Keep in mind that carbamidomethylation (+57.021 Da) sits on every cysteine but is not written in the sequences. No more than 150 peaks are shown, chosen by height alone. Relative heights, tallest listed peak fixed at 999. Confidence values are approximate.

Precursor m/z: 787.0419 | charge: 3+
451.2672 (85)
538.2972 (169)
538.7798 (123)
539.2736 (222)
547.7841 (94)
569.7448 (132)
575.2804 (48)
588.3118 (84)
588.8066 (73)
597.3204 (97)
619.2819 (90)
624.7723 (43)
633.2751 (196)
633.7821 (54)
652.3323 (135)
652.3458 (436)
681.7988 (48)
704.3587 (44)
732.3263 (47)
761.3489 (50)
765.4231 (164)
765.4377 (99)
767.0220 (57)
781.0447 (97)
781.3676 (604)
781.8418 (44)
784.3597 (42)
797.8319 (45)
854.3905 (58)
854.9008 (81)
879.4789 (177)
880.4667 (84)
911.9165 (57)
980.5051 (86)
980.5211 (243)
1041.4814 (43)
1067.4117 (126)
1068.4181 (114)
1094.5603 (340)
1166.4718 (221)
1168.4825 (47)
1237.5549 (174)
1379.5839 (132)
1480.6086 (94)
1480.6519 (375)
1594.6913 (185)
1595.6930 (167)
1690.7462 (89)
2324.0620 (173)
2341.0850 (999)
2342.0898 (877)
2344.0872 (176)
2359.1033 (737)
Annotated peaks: [(451.2672, "y3"), (538.2972, "y4"), (652.3458, "y5"), (765.4231, "y6"), (879.4789, "y7"), (980.5211, "y8"), (1094.5603, "y9"), (547.7841, "y9^2"), (597.3204, "y10^2"), (704.3587, "y12^2"), (1067.4117, "b8"), (1166.4718, "b9"), (633.2751, "b10^2"), (1379.5839, "b11"), (1480.6519, "b12"), (1594.6913, "b13"), (797.8319, "b13^2"), (854.3905, "b14^2"), (538.7798, "y9-H2O^2"), (539.2736, "y9-NH3^2"), (588.3118, "y10-H2O^2"), (1041.4814, "y17-H2O^2"), (624.7723, "b10-NH3^2"), (681.7988, "b11-NH3^2"), (732.3263, "b12-NH3^2"), (1690.7462, "b14-NH3"), (781.0447, "prec-H2O^3"), (781.3676, "prec-NH3^3"), (2359.1033, "prec"), (633.7821, "b10^2 M+1"), (1068.4181, "b8 M+1"), (1595.6930, "b13 M+1")]
Candidate: MKDDEWFDVVNTNLNSLYR (secure)
Elemental formula: C104H155N27O34S | Calculated monoisotopic mass: 2358.0950 Da | Error: +3.7 ppm | Matched intensity: 61% | Backbone bonds with an ion: 10 of 18 | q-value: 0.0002 | Order not fixed by the main ion series: M1-F7, L17-R19

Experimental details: Proteolysis was carried out with trypsin. The mass spectrometer used for acquisition was timsTOF HT.